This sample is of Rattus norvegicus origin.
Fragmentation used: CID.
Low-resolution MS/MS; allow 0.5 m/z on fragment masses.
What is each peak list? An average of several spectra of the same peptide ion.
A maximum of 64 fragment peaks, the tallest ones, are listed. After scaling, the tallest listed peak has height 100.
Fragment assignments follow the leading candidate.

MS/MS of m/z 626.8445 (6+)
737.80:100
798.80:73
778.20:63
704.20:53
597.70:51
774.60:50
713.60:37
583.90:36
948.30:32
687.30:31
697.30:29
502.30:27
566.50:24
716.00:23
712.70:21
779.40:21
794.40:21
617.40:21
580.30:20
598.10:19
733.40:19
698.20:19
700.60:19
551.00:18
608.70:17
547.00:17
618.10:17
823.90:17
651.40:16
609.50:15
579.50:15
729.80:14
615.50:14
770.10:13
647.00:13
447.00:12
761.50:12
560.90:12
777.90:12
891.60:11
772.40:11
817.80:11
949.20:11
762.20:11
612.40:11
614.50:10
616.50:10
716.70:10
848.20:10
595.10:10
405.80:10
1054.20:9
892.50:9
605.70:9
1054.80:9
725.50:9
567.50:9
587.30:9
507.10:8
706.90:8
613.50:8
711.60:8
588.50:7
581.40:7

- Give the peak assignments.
  405.80 [b7 2+] | 566.50 [b5] | 567.50 [b5 isotope] | 580.30 [y5] | 581.40 [y5 isotope] | 651.40 [y6] | 713.60 [b12 2+] | 778.20 [y21 3+] | 891.60 [b15 2+] | 948.30 [b16 2+] | 1054.20 [b18 2+]

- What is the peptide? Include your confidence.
  LKKPVPFSDYIHPVC[Carbamidomethyl]LPDKQTVTSLLQAGYKGR
Confidence: 99%

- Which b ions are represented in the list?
  b5, b7, b12, b15, b16 and b18.

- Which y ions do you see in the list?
  y5, y6 and y21.